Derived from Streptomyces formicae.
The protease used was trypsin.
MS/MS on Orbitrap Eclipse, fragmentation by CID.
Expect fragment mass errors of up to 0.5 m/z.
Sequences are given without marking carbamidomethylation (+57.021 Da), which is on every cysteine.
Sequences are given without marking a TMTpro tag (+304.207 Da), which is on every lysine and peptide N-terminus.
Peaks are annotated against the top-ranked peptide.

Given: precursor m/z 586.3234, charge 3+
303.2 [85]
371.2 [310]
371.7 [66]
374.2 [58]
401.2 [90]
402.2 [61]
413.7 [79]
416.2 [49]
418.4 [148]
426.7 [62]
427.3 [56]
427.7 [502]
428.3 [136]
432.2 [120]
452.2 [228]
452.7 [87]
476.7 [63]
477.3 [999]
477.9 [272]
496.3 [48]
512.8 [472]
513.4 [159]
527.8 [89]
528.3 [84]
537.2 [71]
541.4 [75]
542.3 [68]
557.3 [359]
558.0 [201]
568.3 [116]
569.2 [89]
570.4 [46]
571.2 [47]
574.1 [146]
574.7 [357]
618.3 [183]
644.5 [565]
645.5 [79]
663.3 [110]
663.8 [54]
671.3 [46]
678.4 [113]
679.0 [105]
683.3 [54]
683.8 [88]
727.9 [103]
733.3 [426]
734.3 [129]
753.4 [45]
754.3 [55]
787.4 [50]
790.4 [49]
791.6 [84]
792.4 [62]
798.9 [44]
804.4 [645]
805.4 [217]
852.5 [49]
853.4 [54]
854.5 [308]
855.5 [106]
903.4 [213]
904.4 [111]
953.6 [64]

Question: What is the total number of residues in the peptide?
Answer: The peptide is 12 residues long.

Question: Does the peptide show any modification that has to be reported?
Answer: No modification to report.

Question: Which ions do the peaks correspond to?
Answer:
  303.2 y2+
  432.2 y3+
  618.3 y4+
  733.3 y5+
  804.4 y6+
  903.4 y7+
  452.2 y7++
  557.3 y9++
  418.4 b1+
  644.5 b3+
  371.2 b4++
  854.5 b5+
  427.7 b5++
  953.6 b6+
  477.3 b6++
  512.8 b7++
  663.3 b9++
  727.9 b10++
  787.4 y6-NH3+
  645.5 b3+ M+1
  734.3 y5+ M+1
  805.4 y6+ M+1
  855.5 b5+ M+1
  904.4 y7+ M+1

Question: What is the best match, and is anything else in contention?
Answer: LPEPLVADWEQR - 99%

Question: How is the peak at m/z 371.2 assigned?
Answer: Assignment for m/z 371.2: b4++, i.e. the first 4 residues (LPEP), charge 2+.

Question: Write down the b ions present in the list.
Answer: b1, b3, b4, b5, b6, b7, b9 and b10.